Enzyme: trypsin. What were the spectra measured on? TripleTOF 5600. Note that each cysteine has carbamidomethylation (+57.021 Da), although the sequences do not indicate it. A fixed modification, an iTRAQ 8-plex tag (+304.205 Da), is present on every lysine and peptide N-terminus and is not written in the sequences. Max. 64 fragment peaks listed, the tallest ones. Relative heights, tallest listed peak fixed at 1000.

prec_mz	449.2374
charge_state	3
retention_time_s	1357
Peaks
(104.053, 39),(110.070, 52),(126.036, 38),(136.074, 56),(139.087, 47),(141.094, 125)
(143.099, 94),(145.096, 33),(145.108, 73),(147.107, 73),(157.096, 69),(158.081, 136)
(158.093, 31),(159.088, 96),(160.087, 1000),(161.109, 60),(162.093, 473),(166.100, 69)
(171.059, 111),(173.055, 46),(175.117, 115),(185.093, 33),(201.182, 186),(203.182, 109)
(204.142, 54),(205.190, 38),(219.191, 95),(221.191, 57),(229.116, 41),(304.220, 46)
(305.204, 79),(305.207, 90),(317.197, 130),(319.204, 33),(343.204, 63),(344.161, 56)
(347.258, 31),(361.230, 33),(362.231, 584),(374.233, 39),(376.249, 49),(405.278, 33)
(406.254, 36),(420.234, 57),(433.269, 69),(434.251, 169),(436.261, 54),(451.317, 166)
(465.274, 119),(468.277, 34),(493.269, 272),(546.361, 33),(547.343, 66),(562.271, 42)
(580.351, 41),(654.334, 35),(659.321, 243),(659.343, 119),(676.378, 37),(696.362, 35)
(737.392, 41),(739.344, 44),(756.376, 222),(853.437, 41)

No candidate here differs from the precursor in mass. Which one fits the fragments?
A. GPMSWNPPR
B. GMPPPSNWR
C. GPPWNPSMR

Candidate B. Tally of matched b and y ions: 3 for A, 7 for B and 2 for C.

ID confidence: 0.99
Identified fragments: 104.05 Imm-M, 158.09 y1-17, 159.09 Imm-W, 175.12 y1, 362.23 b1, 465.27 a2, 493.27 b2, 562.27 y4, 659.32 y5, 739.34 y6-17, 756.38 y6, 853.44 y7